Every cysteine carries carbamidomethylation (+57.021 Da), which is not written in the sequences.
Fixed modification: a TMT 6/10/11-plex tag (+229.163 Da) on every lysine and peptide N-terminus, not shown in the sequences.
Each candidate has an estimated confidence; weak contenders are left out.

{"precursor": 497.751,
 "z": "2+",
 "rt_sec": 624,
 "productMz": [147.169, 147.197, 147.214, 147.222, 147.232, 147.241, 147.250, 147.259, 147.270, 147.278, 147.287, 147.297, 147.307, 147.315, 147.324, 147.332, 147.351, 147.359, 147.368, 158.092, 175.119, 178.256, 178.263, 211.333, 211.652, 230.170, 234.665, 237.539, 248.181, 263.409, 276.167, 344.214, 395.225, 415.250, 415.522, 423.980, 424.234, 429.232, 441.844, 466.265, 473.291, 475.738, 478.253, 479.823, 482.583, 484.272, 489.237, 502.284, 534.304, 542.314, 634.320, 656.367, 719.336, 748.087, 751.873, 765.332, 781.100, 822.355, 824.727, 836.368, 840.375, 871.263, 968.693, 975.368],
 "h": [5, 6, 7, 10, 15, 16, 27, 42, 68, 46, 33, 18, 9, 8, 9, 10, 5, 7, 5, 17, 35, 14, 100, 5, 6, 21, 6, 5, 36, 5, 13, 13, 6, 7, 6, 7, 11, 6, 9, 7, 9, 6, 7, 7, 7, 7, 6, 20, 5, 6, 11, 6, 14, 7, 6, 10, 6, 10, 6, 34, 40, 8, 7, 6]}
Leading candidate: NASCGTR, 0.90
PTMs: only the fixed ones | Chemical formula: C35[13C]4H68N13[15N]O14S | Intensity explained: 16% | Bonds covered: 5 of 6 | Residues whose order the peaks leave open: C4-G5
Fragment assignments: 158.092 [y1-NH3]; 175.119 [y1]; 230.170 [tag ion]; 276.167 [y2]; 344.214 [b1]; 415.250 [b2]; 484.272 [b3-H2O]; 489.237 [precursor-NH3(2+)]; 502.284 [b3]; 719.336 [b5]

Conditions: The sample material stems from Cricetulus griseus. Recorded for this sample: tmt channels: CHO-K1-IgG cells, CHL-YN-IgG cells, lung tissue (triplicates); fraction: 23. Digest: trypsin. Fragmentation by HCD; spectra measured on Orbitrap Fusion Lumos.